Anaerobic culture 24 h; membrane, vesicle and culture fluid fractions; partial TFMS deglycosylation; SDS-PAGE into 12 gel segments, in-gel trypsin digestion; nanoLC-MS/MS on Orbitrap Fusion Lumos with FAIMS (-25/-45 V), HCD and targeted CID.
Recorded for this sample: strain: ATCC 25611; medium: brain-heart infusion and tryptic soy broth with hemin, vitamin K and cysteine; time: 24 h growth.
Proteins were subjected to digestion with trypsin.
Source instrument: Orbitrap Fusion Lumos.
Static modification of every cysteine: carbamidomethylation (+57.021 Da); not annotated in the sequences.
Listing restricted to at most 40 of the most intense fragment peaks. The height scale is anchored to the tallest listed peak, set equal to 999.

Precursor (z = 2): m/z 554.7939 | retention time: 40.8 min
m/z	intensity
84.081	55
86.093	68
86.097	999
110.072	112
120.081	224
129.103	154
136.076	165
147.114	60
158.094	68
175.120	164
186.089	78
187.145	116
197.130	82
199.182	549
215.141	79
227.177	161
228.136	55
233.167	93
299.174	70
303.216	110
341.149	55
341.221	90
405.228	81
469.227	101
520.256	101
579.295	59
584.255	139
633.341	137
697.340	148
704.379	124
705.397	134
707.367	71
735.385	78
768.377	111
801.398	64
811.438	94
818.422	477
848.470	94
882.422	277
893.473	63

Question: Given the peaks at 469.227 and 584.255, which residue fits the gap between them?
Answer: The separation is 115.028, consistent with aspartate (D) at residue mass 115.027.

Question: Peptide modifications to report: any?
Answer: Yes, it is modified: oxidation on M8.

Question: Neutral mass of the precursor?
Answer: It is 1107.573 Da, since (m/z − 1.00728) × 2 gives that value.

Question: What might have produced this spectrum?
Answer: LLNALDFM[Oxidation]R (confident)

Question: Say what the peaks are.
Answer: y1+ at 175.120 | y3+ at 469.227 | y4+ at 584.255 | y5+ at 697.340 | y6+ at 768.377 | y7+ at 882.422 | b2+ at 227.177 | b3+ at 341.221 | y1-NH3+ at 158.094 | y3-CH4SO+ at 405.228 | y4-CH4SO+ at 520.256 | y5-CH4SO+ at 633.341 | y6-CH4SO+ at 704.379 | y7-CH4SO+ at 818.422 | a2+ at 199.182 | internal NA at 186.089 | internal LN at 228.136 | internal LNA at 299.174 | imm L/I at 86.097 | imm F at 120.081

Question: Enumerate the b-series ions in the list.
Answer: b2 and b3.

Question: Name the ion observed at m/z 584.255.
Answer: m/z 584.255 = y4+; the last 4 residues (DFMR), charge 1+.

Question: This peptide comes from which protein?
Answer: Aspartokinase (CUB97_09100, A0A2M8MB41), residues 140 to 148 (other genes whose proteins hold it: 11).